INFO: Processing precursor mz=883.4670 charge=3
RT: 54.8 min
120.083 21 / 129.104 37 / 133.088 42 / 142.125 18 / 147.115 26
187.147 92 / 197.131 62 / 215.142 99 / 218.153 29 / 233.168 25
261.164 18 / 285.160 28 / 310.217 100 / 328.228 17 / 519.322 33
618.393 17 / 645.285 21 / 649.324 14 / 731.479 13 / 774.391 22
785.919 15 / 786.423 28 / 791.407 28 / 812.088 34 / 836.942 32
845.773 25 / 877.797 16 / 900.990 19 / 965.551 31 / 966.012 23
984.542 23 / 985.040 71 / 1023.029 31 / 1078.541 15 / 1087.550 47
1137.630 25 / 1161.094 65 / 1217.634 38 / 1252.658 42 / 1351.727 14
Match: ITLFEDEKPSHVDGDSFLVSTLAK
Probability correct: 0.99
Could also be: none close
Theoretical neutral mass: 2647.3381 Da; Mass error: +15.5 ppm; Explained intensity: 75%; Cleavages seen: 15 of 23; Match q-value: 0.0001; Precursor neutral mass: 2647.379 Da; Stretches of unproven order: D6-E7, P9-H11, G14-F17, S20-L22
Fragment matches: 310.217 is b(3)-18, 215.142 is b(2), 187.147 is a(2), 1161.094 is y(21)^2+, 197.131 is b(2)-18, 1087.550 is y(20)^2+, 1252.658 is y(12), 1217.634 is y(22)^2+, 129.104 is y(1)-18, 812.088 is y(22)^3+, 519.322 is y(5), 836.942 is y(16)^2+, 1023.029 is y(19)^2+, 218.153 is y(2), 147.115 is y(1), 233.168 is LF-28 internal, 1137.630 is y(11), 845.773 is y(23)^3+, 774.391 is y(21)^3+, 120.083 is immonium F, 900.990 is y(17)^2+, 261.164 is LF internal, 328.228 is b(3), 618.393 is y(6), 877.797 is parent-17^3+, 1078.541 is y(20)-18^2+, 1351.727 is y(13), 731.479 is y(7)

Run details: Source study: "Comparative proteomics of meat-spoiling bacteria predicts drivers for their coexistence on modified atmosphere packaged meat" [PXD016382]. The peptides come from proteins digested with trypsin. Run on Q Exactive HF-X, fragmented with HCD.